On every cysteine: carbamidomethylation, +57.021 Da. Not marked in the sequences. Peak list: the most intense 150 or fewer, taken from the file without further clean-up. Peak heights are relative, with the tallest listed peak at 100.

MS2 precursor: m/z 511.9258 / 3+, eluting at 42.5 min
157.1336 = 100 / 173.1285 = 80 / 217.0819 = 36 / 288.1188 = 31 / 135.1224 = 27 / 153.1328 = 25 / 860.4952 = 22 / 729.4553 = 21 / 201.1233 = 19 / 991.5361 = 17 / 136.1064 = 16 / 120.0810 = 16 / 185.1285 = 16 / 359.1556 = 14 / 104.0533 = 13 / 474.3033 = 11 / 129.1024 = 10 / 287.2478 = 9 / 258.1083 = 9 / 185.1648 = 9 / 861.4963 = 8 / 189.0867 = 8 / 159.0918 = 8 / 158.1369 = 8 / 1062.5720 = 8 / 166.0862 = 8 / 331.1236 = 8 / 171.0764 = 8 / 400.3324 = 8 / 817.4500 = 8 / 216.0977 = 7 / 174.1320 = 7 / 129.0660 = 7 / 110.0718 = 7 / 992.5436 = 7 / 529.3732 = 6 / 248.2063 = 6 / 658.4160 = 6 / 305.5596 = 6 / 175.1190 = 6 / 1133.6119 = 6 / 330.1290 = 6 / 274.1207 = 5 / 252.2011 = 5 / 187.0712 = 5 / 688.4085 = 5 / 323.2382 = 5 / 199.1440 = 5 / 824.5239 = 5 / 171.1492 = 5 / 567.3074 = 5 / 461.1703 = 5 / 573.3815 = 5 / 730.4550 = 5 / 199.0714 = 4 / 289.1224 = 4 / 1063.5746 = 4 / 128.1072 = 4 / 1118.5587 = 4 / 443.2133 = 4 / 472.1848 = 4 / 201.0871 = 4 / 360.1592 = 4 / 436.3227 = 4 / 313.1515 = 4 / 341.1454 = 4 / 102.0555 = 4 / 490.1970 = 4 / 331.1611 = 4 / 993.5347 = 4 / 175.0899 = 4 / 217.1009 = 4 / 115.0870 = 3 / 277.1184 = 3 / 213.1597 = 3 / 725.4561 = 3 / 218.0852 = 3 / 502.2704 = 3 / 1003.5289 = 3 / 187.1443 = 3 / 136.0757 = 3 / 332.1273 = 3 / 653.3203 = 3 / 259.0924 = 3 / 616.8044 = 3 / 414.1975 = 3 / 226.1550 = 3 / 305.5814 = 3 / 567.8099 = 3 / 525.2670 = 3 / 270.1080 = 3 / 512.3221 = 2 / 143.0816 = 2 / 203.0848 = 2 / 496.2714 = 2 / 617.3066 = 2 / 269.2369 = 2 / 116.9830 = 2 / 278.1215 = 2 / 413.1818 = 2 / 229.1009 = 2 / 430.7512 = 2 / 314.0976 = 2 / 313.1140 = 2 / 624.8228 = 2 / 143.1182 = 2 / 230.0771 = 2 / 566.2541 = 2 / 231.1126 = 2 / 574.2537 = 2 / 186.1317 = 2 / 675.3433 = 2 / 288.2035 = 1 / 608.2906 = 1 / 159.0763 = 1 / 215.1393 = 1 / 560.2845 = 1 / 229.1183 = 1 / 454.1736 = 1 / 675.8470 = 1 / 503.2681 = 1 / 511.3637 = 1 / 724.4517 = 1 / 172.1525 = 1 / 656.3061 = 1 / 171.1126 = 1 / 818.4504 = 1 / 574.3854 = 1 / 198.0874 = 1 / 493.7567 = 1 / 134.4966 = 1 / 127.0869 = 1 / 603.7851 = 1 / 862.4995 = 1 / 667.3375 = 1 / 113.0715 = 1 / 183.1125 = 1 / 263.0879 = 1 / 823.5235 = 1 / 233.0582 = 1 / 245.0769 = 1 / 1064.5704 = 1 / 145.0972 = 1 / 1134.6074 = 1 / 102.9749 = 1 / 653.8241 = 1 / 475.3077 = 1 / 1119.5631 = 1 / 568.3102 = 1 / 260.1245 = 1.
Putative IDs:
#1 SLTNDWEDHLAVK[Label:13C(6)] (prob. 99%)
Mods: a heavy SILAC label on K13
Calculated monoisotopic mass: 1532.7567 Da
Mass error: -0.7 ppm
Intensity explained: 28%
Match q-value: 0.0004
Source protein: Heat shock protein HSP 90-beta (Hsp90ab1, P11499)
Position in protein: 307-319
Residues whose order the peaks leave open: S1-L2
Fragment ions: 102.0555 [E immonium], 110.0718 [H immonium], 135.1224 [y1-H2O], 136.1064 [y1-NH3], 153.1328 [y1], 159.0918 [W immonium], 173.1285 [a2], 174.1320 [a2 isotope], 183.1125 [b2-H2O], 201.1233 [b2], 252.2011 [y2], 313.1140 [int(TND-H2O)], 323.2382 [y3], 331.1236 [int(TND)], 332.1273 [int(TND) isotope], 436.3227 [y4], 493.7567 [y8-NH3^2+], 502.2704 [y8^2+], 573.3815 [y5], 574.3854 [y5 isotope], 608.2906 [y10-NH3^2+], 616.8044 [y10^2+], 617.3066 [y10^2+ isotope], 688.4085 [y6], 817.4500 [y7], 818.4504 [y7 isotope], 1003.5289 [y8], 1118.5587 [y9], 1119.5631 [y9 isotope]

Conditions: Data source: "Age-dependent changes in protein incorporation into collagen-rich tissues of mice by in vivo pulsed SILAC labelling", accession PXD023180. Sample source (organism): Mus musculus. The proteins underwent trypsin digestion. Fragmentation mode: HCD.